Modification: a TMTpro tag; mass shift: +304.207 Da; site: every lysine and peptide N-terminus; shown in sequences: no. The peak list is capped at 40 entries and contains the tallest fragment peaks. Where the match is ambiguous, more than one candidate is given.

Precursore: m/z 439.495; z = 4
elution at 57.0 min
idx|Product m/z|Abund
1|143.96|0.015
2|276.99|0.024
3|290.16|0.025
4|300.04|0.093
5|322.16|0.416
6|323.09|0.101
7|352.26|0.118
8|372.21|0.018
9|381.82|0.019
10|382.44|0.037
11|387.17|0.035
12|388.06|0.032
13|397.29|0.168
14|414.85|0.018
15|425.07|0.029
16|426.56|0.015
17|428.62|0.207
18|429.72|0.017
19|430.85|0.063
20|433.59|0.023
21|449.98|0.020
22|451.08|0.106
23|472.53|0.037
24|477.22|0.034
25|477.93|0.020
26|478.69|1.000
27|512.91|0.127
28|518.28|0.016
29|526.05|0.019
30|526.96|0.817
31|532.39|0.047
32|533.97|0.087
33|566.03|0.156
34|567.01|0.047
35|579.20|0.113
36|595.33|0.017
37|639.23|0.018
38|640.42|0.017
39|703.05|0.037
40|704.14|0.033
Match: RPQGIPVHEDFR, probability 98%
PTMs: only the fixed ones
Formula: C72[13C]7H124N22[15N]2O21
Measured neutral mass: 1753.951 Da
Stretches of unproven order: R1-I5, E9-D10, F11-R12
Peak labels: y2 322.16 | y5^2+ 352.26 | b8^3+ 397.29 | b5^2+ 428.62 | b6^2+ 477.22 | b10^3+ 478.69 | b7^2+ 526.96 | y4 566.03 | y4 isotope 567.01 | y5 703.05

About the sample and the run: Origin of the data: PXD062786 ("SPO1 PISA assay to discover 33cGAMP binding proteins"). The sample under study is from Bacillus phage SPO1. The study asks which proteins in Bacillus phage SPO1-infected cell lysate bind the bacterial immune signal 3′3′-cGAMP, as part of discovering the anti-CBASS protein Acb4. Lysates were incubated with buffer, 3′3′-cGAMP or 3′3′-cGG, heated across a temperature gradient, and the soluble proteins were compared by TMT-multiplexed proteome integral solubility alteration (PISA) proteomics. Proteins were cut into peptides with trypsin. Measured on Orbitrap Eclipse (CID). MS2 resolution: low (0.5 m/z tolerance).